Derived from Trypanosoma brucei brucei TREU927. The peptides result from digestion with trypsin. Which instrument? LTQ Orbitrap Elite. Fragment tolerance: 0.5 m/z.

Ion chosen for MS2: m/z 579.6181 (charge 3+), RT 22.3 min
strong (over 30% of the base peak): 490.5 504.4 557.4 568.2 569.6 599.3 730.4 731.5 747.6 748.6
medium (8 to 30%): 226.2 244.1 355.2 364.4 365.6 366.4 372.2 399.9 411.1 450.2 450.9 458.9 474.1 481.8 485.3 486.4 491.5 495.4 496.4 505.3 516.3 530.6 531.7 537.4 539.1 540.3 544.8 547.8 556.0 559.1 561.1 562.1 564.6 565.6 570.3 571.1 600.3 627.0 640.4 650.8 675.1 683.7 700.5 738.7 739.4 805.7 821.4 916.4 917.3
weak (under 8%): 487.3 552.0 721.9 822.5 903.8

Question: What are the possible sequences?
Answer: NKKGDDYWMNLQPK
Match probability: 0.99

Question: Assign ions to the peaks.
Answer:
b2-NH3 or y2-H2O: 226.2
y2: 244.1
y3-NH3: 355.2
y3: 372.2
y7++: 458.9
y4: 485.3
b8++: 504.4
y8++: 540.3
b9++: 569.6
y5: 599.3
y5 isotope: 600.3
b10++: 627.0
b6-H2O: 640.4
b11++ or y11++: 683.7
y6: 730.4
y6 isotope: 731.5
b12++: 747.6
b7: 821.4
b7 isotope: 822.5
y7: 916.4

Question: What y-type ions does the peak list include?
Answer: y2, y3, y4, y5, y6, y7 and y8.

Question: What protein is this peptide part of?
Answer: 30S Ribosomal protein S17, putative (Tb09.211.2580, Q38DP8), residues 282 to 295.

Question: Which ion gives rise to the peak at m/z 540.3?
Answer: The peak at m/z 540.3 is y8++: the last 8 residues (YWMNLQPK), charge 2+.

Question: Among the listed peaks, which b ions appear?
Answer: b7, b8, b9, b10 and b12.